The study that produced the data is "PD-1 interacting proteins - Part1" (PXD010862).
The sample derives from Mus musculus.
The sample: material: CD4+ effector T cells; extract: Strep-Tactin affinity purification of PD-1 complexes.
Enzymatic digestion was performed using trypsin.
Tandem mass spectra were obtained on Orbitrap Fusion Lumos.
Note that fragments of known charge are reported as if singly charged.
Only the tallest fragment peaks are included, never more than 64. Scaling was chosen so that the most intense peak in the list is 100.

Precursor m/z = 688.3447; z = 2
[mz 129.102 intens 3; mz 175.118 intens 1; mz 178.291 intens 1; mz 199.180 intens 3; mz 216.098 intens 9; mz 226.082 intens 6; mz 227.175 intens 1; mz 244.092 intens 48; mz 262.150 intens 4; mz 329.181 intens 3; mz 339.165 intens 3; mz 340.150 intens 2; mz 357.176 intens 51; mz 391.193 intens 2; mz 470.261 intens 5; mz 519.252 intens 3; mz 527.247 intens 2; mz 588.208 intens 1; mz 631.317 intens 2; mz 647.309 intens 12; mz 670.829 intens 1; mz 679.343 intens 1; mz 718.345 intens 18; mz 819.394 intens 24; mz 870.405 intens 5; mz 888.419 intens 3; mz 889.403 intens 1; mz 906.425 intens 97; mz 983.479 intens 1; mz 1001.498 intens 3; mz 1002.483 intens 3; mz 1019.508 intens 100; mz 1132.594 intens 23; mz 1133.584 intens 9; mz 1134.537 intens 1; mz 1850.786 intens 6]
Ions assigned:
* 175.12 = y(1)
* 199.18 = IL-CO internal
* 216.10 = a(2)
* 226.08 = b(2)-H2O
* 227.18 = IL internal
* 244.09 = b(2)
* 262.15 = y(2)
* 329.18 = a(3)
* 339.17 = b(3)-H2O
* 340.15 = b(3)-NH3
* 357.18 = b(3)
* 391.19 = y(3)
* 470.26 = b(4)
* 519.25 = y(4)
* 631.32 = y(11)^2
* 647.31 = y(5)
* 679.34 = precursor-H2O^2
* 718.35 = y(6)
* 819.39 = y(7)
* 888.42 = y(8)-H2O
* 889.40 = y(8)-NH3
* 906.43 = y(8)
* 1001.50 = y(9)-H2O
* 1002.48 = y(9)-NH3
* 1019.51 = y(9)
* 1132.59 = y(10)
Match: NEILSTAQQESR (99%)
PTMs: none
Mass error: +0.7 ppm
Explained intensity: 93%
Backbone bonds with an ion: 11 of 11
Precursor neutral mass: 1374.675 Da